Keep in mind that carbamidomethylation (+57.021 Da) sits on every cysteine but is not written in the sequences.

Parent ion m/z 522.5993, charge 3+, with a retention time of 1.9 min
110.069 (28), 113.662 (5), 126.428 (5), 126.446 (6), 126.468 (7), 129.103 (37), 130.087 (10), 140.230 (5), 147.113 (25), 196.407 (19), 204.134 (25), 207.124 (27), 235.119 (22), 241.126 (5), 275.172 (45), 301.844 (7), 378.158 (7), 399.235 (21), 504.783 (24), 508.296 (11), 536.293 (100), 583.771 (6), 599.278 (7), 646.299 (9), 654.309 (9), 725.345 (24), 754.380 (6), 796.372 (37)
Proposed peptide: RIEHPHAAYTDAGK [secure, 99%]
Mods: none
Error: +0.9 ppm
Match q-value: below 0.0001
From protein: Coiled-coil domain-containing protein 16 (SMACR_06970, A0A8S8ZLI8)
Position in protein: 16-29
Measured neutral mass: 1564.776 Da
Residues whose order the peaks leave open: R1-E3, P5-A7, Y9-D11
Ions assigned:
mz,ion
147.113,y1 +K
204.134,y2 +G
275.172,y3 +A
654.309,y6 +YTD
725.345,y7 +A
399.235,b3 +RIE
536.293,b4 +H
129.103,y1-18
130.087,y1-17
508.296,a4
207.124,int HP-28
235.119,int HP
110.069,imm(H)

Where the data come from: The analysed material came from Sordaria macrospora. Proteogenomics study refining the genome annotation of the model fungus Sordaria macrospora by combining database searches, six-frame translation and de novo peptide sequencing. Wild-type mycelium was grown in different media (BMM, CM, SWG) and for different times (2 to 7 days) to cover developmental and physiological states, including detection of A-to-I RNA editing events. Recorded for this sample: strain: R19027 (wild type); genotype: wild type; genome: PRJNA391581; material: mycelium; time: 7 days; medium: BMM liquid medium; method: trypsin digestion, pH 8. The sample was digested using trypsin.